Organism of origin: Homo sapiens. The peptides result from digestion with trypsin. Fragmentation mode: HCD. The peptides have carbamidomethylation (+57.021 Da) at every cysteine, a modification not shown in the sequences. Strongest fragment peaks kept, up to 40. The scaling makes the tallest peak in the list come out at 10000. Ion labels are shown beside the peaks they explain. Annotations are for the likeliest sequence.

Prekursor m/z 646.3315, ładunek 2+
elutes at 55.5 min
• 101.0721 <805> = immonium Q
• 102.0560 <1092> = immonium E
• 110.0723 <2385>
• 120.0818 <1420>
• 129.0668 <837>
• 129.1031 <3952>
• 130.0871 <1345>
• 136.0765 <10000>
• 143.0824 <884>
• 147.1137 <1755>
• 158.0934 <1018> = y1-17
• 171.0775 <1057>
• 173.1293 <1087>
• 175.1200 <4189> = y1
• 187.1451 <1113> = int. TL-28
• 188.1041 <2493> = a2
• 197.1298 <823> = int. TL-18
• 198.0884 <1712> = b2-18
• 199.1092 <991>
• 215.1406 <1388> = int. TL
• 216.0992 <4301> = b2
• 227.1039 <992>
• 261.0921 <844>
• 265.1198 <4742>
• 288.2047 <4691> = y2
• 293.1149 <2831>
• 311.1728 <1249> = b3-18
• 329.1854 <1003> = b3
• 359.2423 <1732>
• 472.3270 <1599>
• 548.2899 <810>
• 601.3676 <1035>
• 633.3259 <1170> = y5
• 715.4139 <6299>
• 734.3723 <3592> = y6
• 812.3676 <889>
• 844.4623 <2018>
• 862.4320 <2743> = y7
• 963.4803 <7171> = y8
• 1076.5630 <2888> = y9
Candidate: NTLTQTTEN[+0.9840]LR (0.99)
Modifications: deamidation on N9
Elemental formula: C52H90N16O22
Mass error: +5.3 ppm
Taxon: Homo sapiens
Measured neutral mass: 1290.648 Da
Stretches of unproven order: N1-T2, T7-N9